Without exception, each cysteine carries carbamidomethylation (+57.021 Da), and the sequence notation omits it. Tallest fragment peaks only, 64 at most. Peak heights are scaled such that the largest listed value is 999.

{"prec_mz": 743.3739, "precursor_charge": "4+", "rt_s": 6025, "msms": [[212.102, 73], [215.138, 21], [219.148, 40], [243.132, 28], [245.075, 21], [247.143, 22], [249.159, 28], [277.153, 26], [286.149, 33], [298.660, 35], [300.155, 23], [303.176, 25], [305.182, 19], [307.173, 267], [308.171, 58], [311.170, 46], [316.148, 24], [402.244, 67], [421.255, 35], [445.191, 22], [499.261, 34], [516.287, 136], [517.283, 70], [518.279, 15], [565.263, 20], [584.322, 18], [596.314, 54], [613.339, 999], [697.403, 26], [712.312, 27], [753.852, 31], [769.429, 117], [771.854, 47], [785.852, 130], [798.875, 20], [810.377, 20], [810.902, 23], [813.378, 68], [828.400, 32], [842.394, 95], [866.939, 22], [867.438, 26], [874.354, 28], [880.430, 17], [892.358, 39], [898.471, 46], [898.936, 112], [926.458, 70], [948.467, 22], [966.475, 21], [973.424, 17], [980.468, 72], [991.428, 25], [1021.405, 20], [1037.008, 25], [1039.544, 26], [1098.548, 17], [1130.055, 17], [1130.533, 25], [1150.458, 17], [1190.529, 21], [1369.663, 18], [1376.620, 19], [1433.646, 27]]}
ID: SIDEM[Oxidation]KDADELIGHILYLEGVPNVQR - confident
Modified residues: oxidation on M5 | Chemical formula: C129H208N34O44S | Theoretical neutral mass: 2969.4804 Da | Explained intensity: 75% | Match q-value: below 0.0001 | From protein: Bacterioferritin (bfrB, A0A0K2G8K8) | Taxon: Nitrospira moscoviensis | Neutral mass: 2969.466 Da | Residues whose order the peaks leave open: S1-D3, M5-D9, G20-V21, Q25-R26
Matched peaks:
  212.10 int. PN
  215.14 int. EL-CO
  243.13 int. EL
  245.08 int. DE
  249.16 int. LY-CO
  277.15 int. LY
  286.15 y2-NH3
  298.66 y5-NH3++
  300.16 int. LEG
  303.18 y2
  307.17 y5++
  308.17 int. IGH
  311.17 int. VPN
  316.15 b3
  402.24 y3
  421.26 int. LIGH
  445.19 b4
  499.26 y4-NH3
  516.29 y4
  596.31 y5-NH3
  613.34 y5
  769.43 y7
  785.85 b14++
  842.39 b15++
  898.47 y8
  898.94 b16++
  980.47 b17++
  1021.41 b9
  1037.01 b18++
  1150.46 b10
  1376.62 b12
  1433.65 b13

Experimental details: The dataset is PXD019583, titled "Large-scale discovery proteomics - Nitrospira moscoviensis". Species of origin: Nitrospira moscoviensis. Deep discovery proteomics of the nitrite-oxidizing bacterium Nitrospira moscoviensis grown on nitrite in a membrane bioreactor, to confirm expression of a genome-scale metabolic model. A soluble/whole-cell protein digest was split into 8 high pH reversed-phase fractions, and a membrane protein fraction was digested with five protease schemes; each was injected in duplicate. Proteolytic enzyme: trypsin. Source instrument: Q Exactive.